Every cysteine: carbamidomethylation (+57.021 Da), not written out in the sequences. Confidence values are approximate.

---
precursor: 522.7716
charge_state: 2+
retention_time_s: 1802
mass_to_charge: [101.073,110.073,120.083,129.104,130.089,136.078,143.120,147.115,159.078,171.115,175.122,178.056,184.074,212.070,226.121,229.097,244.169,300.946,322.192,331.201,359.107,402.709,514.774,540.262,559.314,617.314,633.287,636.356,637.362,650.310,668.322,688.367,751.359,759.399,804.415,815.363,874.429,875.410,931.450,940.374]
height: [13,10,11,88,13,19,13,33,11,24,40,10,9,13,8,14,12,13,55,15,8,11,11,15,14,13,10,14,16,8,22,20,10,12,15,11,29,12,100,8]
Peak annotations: y1 +K (147.12) | y2 +P (244.17) | y3 +S (331.20) | y5 +VE (559.31) | y6 +E (688.37) | y7 +A (759.40) | y8 +N(deam) (874.43) | y9 +G (931.45) | b2 +IG (171.12) | y1-H2O (129.10) | y1-NH3 (130.09) | a2 (143.12)
Match: IGN(deam)AEVESPK (confidence 99%)
Mods: deamidation on N3; Chemical formula: C44H73N11O18; Monoisotopic mass: 1043.5135 Da; Mass error: +14.5 ppm; Intensity explained: 48%; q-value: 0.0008; Order not fixed by the main ion series: V6-E7

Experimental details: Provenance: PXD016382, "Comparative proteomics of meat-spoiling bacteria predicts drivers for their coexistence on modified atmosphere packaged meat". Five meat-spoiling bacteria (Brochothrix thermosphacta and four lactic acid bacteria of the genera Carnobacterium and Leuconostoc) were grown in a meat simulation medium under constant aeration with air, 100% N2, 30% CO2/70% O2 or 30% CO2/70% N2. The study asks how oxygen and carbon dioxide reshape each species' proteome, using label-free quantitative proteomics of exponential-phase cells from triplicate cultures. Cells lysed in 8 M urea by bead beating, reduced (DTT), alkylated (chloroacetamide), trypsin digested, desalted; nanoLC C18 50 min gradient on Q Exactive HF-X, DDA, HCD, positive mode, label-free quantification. Conditions of this sample: material: bacterial cells; medium: meat simulation medium; time: exponential growth phase. The peptides come from proteins digested with trypsin. The fragmentation method was HCD, and the measurements were made on Q Exactive HF-X.